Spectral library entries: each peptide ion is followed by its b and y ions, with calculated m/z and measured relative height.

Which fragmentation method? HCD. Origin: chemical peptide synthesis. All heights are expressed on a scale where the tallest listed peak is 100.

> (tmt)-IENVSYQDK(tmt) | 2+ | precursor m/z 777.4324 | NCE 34
343.254	39.99 <b(1)>,
376.276	100.00 <y(1)>,
472.297	37.01 <b(2)>,
491.303	18.99 <y(2)>,
586.340	38.99 <b(3)>,
619.361	18.01 <y(3)>,
685.408	33.01 <b(4)>,
772.440	21.00 <b(5)>,
782.425	18.01 <y(4)>,
869.457	41.99 <y(5)>,
935.504	9.00 <b(6)>,
968.525	11.00 <y(6)>,
1063.562	10.00 <b(7)>,
1082.568	17.00 <y(7)>,
1178.589	41.99 <b(8)>,
1211.611	28.00 <y(8)>

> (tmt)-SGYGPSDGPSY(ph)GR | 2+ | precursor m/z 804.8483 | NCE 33
175.119	6.00 <y(1)>,
232.140	3.00 <y(2)>,
317.202	10.00 <b(1)>,
374.224	7.00 <b(2)>,
475.170	2.00 <y(3)>,
537.287	16.00 <b(3)>,
562.202	2.00 <y(4)>,
594.308	13.00 <b(4)>,
659.255	4.00 <y(5)>,
716.276	100.00 <y(6)>,
778.393	5.00 <b(6)>,
831.303	3.00 <y(7)>,
893.420	77.98 <b(7)>,
918.335	1.00 <y(8)>,
950.442	7.00 <b(8)>,
1015.388	7.00 <y(9)>,
1072.410	9.00 <y(10)>,
1134.526	1.00 <b(10)>,
1235.473	2.00 <y(11)>,
1434.578	1.00 <b(12)>

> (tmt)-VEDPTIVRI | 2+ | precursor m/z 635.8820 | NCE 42
288.203	5.00 <y(2)>,
329.239	18.99 <b(1)>,
387.271	5.00 <y(3)>,
458.281	17.00 <b(2)>,
500.355	2.00 <y(4)>,
570.335	3.00 <b(8)^2>,
573.308	100.00 <b(3)>,
670.361	3.00 <b(4)>,
698.456	74.02 <y(6)>,
771.409	18.01 <b(5)>,
813.483	2.00 <y(7)>,
884.493	6.00 <b(6)>,
942.525	2.00 <y(8)>,
983.561	2.00 <b(7)>

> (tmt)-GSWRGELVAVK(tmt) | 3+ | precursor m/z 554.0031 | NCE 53
287.192	40.99 <b(1)>,
358.706	14.00 <b(4)^2>,
374.224	85.99 <b(2)>,
376.276	100.00 <y(1)>,
387.216	5.00 <b(5)^2>,
451.738	50.00 <b(6)^2>,
475.344	37.01 <y(2)>,
508.280	14.00 <b(7)^2>,
546.381	35.01 <y(3)>,
557.814	9.00 <b(8)^2>,
560.303	37.01 <b(3)>,
645.450	9.00 <y(4)>,
902.468	8.00 <b(6)>,
1015.552	4.00 <b(7)>

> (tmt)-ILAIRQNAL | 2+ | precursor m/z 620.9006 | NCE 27
203.139	10.00 <y(2)>,
317.182	4.00 <y(3)>,
343.254	100.00 <b(1)>,
398.784	37.99 <b(5)^2>,
445.241	6.00 <y(4)>,
456.338	27.00 <b(2)>,
462.813	10.00 <b(6)^2>,
519.835	30.00 <b(7)^2>,
527.375	30.00 <b(3)>,
555.353	95.02 <b(8)^2>,
601.342	17.00 <y(5)>,
640.460	47.00 <b(4)>,
714.426	14.00 <y(6)>,
785.463	33.01 <y(7)>,
796.561	7.00 <b(5)>,
898.547	62.01 <y(8)>

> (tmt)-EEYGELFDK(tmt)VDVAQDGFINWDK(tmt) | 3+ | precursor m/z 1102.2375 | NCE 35
359.213	18.01 <b(1)>,
376.276	100.00 <y(1)>,
488.255	22.00 <b(2)>,
491.303	17.00 <y(2)>,
651.319	11.00 <b(3)>,
677.382	20.00 <y(3)>,
708.340	5.00 <b(4)>,
785.414	21.00 <b(9)^2>,
791.425	33.01 <y(4)>,
834.948	14.00 <b(10)^2>,
837.383	18.99 <b(5)>,
892.461	96.00 <b(11)^2>,
904.509	16.00 <y(5)>,
941.996	23.00 <b(12)^2>,
950.467	15.00 <b(6)>,
977.514	14.00 <b(13)^2>,
1041.543	13.00 <b(14)^2>,
1047.075	29.00 <y(14)^2>,
1051.577	6.00 <y(6)>,
1097.535	9.00 <b(7)>,
1099.057	38.99 <b(15)^2>,
1108.599	40.99 <y(7)>,
1127.568	12.00 <b(16)^2>,
1201.102	11.00 <b(17)^2>,
1212.562	41.99 <b(8)>,
1223.626	13.00 <y(8)>,
1234.665	6.00 <y(17)^2>,
1257.644	10.00 <b(18)^2>,
1314.665	8.00 <b(19)^2>,
1351.684	7.00 <y(9)>,
1422.721	11.00 <y(10)>,
1465.219	5.00 <b(21)^2>,
1521.790	9.00 <y(11)>,
1735.885	5.00 <y(13)>

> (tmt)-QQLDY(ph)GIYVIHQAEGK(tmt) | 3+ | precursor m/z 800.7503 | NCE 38
358.229	24.00 <b(1)>,
376.276	77.00 <y(1)>,
433.297	83.98 <y(2)>,
449.751	49.00 <y(6)^2>,
486.287	18.01 <b(2)>,
506.293	5.00 <y(7)^2>,
562.340	42.99 <y(3)>,
599.371	20.00 <b(3)>,
633.377	100.00 <y(4)>,
637.359	7.00 <y(9)^2>,
714.398	32.01 <b(4)>,
761.435	72.02 <y(5)>,
884.437	6.00 <b(12)^2>,
898.494	42.99 <y(6)>,
957.428	13.00 <b(5)>,
1011.578	17.00 <y(7)>,
1014.450	48.00 <b(6)>,
1127.534	48.00 <b(7)>,
1290.597	30.00 <b(8)>,
1389.665	24.00 <b(9)>,
1443.816	13.00 <y(11)>,
1502.749	14.00 <b(10)>

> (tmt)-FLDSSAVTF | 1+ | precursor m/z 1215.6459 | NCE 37
377.239	50.00 <b(1)>,
490.323	24.00 <b(2)>,
605.350	100.00 <b(3)>,
692.382	37.01 <b(4)>,
779.414	71.00 <b(5)>,
850.451	52.00 <b(6)>,
949.519	15.00 <b(7)>,
1050.567	3.00 <b(8)>